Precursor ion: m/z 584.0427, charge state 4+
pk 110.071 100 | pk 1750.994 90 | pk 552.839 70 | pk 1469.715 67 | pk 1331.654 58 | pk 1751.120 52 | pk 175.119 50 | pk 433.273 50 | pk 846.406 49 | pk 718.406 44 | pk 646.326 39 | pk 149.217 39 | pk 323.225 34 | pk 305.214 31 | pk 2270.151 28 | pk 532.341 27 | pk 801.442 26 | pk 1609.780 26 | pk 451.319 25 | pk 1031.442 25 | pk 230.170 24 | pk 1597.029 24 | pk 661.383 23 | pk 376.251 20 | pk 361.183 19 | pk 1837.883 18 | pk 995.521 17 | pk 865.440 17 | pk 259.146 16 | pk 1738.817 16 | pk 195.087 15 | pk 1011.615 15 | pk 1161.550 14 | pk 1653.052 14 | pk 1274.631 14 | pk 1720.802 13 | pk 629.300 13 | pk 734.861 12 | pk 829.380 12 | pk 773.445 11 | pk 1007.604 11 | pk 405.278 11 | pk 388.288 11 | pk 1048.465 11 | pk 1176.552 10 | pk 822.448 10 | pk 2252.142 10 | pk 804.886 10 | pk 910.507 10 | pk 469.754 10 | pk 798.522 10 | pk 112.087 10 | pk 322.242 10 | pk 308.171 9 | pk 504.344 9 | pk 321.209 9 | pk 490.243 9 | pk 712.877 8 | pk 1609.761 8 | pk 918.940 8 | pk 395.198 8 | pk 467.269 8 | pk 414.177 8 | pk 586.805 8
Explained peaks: 175.12: y1; 361.18: y3; 259.15: y4^2+; 646.33: y5; 846.41: y7; 1048.47: y9; 1161.55: y10; 1274.63: y11; 1331.65: y12; 734.86: y13^2+; 490.24: y13^3+; 433.27: b1; 532.34: b2; 661.38: b3; 718.41: b4; 865.44: b5; 586.81: b8^2+; 629.30: y5-17; 829.38: y7-17; 1031.44: y9-17; 801.44: b5-64; 995.52: b7-64; 405.28: a1; 504.34: a2; 195.09: int(HG); 308.17: int(HGL); 110.07: immonium H; 112.09: immonium R-17; 305.21: intact tag
Best hit: [TMTpro]-QVEGM[Oxidation]HGLISDAEERGER [0.99]
Chemical formula: C89[13C]7H158N28[15N]2O35S
Mass error: +0.6 ppm
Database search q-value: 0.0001
Neutral mass: 2332.142 Da

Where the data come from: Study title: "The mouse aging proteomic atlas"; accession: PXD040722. The sample comes from Mus musculus. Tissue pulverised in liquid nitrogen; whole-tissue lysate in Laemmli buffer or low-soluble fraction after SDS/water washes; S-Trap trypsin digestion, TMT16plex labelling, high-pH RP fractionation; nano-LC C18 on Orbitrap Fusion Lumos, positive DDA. Sample conditions: strain: C57BL/6J; genotype: wild type; mixed in run: ages 6, 15, 24 and 30 months. The proteins had been digested by trypsin. The instrument in this experiment was Orbitrap Fusion Lumos.